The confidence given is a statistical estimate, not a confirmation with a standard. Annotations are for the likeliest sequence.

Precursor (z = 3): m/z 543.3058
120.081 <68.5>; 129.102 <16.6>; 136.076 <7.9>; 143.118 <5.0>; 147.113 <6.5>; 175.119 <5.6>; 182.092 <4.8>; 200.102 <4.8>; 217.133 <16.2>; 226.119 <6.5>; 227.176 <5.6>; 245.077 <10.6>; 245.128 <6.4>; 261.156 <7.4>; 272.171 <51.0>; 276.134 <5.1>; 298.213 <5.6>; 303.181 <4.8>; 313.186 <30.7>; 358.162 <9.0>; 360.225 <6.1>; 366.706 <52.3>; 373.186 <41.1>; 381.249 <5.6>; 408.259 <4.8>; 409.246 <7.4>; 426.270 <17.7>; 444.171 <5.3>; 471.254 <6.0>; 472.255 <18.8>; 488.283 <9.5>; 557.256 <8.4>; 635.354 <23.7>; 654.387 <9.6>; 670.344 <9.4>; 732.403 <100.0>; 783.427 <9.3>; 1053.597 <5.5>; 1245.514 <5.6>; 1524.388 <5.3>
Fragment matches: 147.113 y1, 261.156 y2, 360.225 y3, 488.283 y4, 635.354 y5, 732.403 y6, 366.706 y6²⁺, 200.102 b2, 313.186 b3, 426.270 b4, 654.387 b6, 783.427 b7, 129.102 y1-H2O, 471.254 y4-NH3, 182.092 b2-H2O, 408.259 b4-H2O, 409.246 b4-NH3, 217.133 internal PF-CO, 227.176 internal II, 245.077 internal DE, 245.128 internal PF, 276.134 internal FQ, 298.213 internal AII, 358.162 internal LDE, 373.186 internal PFQ, 472.255 internal PFQV, 120.081 Imm-F
Proposed peptide: QAIILDEIPFQVNK (99%)
Modified residues: none
Theoretical neutral mass: 1626.8981 Da
Mass error: -1.6 ppm
Explained intensity: 80%
Bond coverage: 11 of 13
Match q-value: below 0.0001
Observed mass: 1626.896 Da
Residues whose order the peaks leave open: Q1-A2, L5-D6

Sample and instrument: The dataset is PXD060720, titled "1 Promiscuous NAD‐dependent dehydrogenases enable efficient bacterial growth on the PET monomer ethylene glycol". The sample was prepared from Paracoccus denitrificans SD1. Peptides were produced with trypsin as the protease. Which instrument and fragmentation? Orbitrap Exploris 480 and HCD.